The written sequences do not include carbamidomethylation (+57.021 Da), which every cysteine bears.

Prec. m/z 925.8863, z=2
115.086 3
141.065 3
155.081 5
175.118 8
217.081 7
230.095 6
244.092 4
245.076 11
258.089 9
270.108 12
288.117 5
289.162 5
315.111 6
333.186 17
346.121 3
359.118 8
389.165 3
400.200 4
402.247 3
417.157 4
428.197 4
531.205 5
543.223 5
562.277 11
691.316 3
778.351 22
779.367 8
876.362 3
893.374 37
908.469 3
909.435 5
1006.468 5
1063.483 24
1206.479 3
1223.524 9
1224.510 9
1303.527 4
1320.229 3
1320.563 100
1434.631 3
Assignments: [(175.118, "y1 +R"), (289.162, "y2 +N"), (402.247, "y3 +I"), (562.277, "y4 +C"), (691.316, "y5 +E"), (778.351, "y6 +S"), (893.374, "y7 +D"), (1006.468, "y8 +I"), (1063.483, "y9 +G"), (1223.524, "y10 +C"), (1320.563, "y11 +P"), (1434.631, "y12 +N"), (288.117, "b3 +ATD"), (417.157, "b4 +E"), (531.205, "b5 +N"), (876.362, "y7-NH3"), (1206.479, "y10-NH3"), (1303.527, "y11-NH3"), (155.081, "b2-H2O"), (270.108, "b3-H2O"), (389.165, "a4"), (217.081, "internal TD"), (230.095, "internal PC-CO"), (244.092, "internal EN"), (245.076, "internal DE"), (258.089, "internal PC"), (315.111, "internal PCG"), (359.118, "internal DEN"), (428.197, "internal PCGI"), (543.223, "internal PCGID")]
Call: ATDENPCGIDSECINR
ID confidence: confident
PTMs: only the fixed ones | Molecular formula: C71H115N23O31S2 | Mass error: +0.5 ppm | Matched intensity: 85% | Cleavages seen: 13 of 15 | Neutral mass: 1849.758 Da

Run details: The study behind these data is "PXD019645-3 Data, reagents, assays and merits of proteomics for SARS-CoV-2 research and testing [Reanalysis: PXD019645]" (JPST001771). Sample details: material: cells. Protein digestion was performed with trypsin. The instrument in this experiment was Orbitrap Fusion Lumos.